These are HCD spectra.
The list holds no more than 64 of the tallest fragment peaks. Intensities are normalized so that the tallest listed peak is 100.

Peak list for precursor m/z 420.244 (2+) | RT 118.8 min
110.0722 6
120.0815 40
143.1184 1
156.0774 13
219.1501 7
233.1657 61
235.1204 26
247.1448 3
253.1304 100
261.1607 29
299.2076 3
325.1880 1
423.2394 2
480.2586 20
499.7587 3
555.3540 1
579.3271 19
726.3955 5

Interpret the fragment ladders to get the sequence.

Precursor (2+) at m/z 420.244: neutral mass 838.473 Da.

Beginning at water plus a proton (19.018), read the y ions from the C-terminus:
y1 156.0774: +137.0596 = H
y2 253.1304: +97.0530 = P
y4 423.2394: +170.1090 = a gap consistent with A + V, or G + L/I
y5 480.2586: +57.0192 = G
y6 579.3271: +99.0685 = V
y7 726.3955: +147.0684 = F
From the end of the y ladder to the whole peptide (MH+): 113.09 = L/I

These steps get as far as LFVG[170.1090 Da]PH, leaving the gaps open. Mass does not tell L from I, so L stands for either.

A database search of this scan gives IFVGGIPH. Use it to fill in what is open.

The gap of 170.1090 is GI, calculated 170.106.
Its calculated mass is 838.470 Da, and the precursor gives 838.473.

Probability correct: 99%
Fragment assignments: 110.07 imm(H), 120.08 imm(F), 156.08 y1, 219.15 int(FV-CO), 233.17 a2, 235.12 y2-H2O, 247.14 int(FV), 253.13 y2, 261.16 b2, 325.19 int(GGIP), 423.24 y4, 480.26 y5, 579.33 y6, 726.40 y7